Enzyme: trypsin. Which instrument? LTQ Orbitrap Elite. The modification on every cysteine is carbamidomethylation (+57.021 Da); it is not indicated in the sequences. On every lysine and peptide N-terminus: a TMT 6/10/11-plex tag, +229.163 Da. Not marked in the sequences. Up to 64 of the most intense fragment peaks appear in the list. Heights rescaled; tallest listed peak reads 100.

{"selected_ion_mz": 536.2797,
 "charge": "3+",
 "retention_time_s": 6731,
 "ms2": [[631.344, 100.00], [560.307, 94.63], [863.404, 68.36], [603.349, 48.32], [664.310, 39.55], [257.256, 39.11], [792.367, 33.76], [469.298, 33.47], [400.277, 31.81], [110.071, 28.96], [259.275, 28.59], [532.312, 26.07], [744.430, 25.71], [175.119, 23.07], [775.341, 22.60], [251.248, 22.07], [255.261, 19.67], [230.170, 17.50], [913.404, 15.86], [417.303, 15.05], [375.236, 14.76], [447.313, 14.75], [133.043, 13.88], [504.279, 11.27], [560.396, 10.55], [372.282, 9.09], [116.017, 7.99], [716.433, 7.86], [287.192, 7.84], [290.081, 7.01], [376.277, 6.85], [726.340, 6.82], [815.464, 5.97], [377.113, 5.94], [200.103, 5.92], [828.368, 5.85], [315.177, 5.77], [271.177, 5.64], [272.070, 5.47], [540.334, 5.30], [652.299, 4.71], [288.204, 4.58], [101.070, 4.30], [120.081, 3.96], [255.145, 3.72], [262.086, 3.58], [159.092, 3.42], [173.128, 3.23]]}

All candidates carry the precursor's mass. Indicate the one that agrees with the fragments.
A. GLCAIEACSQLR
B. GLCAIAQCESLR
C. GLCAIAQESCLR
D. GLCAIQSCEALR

Answer: B

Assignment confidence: very strong, 99%
Labelled peaks: Imm-Q (101.070); Imm-C(cam) (133.043); y1 (175.119); int. AQ (200.103); whole tag (230.170); int. CE-CO (262.086); y2-NH3 (271.177); int. CE-H2O (272.070); b1 (287.192); y2 (288.204); int. CE (290.081); a2 (372.282); y3 (375.236); int. CES (377.113); b2 (400.277); y4 (504.279); a3 (532.312); b3 (560.307); a4 (603.349); b4 (631.344); y5 (664.310); a5 (716.433); b5 (744.430); y6-NH3 (775.341); y6 (792.367); b6 (815.464); y7 (863.404)